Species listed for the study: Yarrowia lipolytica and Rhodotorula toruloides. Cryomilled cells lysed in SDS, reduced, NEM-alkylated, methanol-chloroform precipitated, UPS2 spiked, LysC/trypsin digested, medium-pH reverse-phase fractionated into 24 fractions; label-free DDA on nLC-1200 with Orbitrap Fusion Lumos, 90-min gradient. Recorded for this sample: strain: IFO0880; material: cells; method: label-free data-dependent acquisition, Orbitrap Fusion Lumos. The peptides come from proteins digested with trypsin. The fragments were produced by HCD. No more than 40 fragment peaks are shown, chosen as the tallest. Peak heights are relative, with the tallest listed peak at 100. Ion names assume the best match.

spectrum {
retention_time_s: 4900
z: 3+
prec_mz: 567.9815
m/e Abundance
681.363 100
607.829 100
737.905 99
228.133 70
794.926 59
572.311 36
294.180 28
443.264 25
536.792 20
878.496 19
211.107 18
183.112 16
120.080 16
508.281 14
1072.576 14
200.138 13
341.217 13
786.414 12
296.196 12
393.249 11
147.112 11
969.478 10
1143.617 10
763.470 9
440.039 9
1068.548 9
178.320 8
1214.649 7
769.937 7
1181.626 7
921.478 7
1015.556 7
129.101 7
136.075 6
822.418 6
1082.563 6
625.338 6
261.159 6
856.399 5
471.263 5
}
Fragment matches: 120.080 immonium F, 129.101 y1-H2O, 147.112 y1, 200.138 a2, 211.107 b2-NH3, 228.133 b2, 261.159 internal-LF, 294.180 y2, 341.217 b3, 393.249 y3, 471.263 b4-NH3, 508.281 y9^2, 536.792 y10^2, 572.311 y11^2, 607.829 y12^2, 681.363 y13^2, 737.905 y14^2, 763.470 y7, 786.414 y15-NH3^2, 794.926 y15^2, 878.496 y8, 1015.556 y9, 1072.576 y10, 1143.617 y11, 1214.649 y12
Proposed sequence: LNLFAAGHDSGLIVFK
ID confidence: very strong, 99%
Modifications: none
Formula: C80H124N20O21
Calculated monoisotopic mass: 1700.9250 Da
Precursor error: -1.4 ppm
Share of listed intensity explained: 83%
Bonds covered: 12 of 15
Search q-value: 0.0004
Neutral mass: 1700.923 Da
Order not fixed by the main ion series: S10-I13